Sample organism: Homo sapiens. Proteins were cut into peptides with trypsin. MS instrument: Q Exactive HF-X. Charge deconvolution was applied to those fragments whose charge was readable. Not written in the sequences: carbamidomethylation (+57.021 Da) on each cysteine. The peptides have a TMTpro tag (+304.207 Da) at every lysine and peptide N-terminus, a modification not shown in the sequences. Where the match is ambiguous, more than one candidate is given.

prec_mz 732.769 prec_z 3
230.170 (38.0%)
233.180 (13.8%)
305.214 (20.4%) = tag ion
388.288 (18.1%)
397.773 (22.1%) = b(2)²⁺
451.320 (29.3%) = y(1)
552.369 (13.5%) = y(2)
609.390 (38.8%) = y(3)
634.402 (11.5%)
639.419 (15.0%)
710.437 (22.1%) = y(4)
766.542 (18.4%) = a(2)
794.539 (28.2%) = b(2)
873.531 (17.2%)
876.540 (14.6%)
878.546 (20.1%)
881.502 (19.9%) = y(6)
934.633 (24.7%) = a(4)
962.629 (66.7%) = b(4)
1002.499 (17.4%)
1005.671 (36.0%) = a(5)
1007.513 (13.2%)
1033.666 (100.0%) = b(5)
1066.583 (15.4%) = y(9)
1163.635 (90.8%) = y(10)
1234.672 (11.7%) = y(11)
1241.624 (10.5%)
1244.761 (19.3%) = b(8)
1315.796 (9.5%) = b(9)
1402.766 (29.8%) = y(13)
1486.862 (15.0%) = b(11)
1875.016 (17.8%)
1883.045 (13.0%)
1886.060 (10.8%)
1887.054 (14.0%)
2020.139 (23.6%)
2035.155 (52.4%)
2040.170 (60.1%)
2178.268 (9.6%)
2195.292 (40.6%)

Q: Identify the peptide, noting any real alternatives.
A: GKPAAPGGAGNTGTK, near certain

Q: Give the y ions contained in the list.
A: y1, y2, y3, y4, y6, y9, y10, y11 and y13.

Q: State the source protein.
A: Cytoskeleton-associated protein 5 (CKAP5, Q14008), residues 558 to 572.

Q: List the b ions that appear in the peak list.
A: b2, b4, b5, b8, b9 and b11.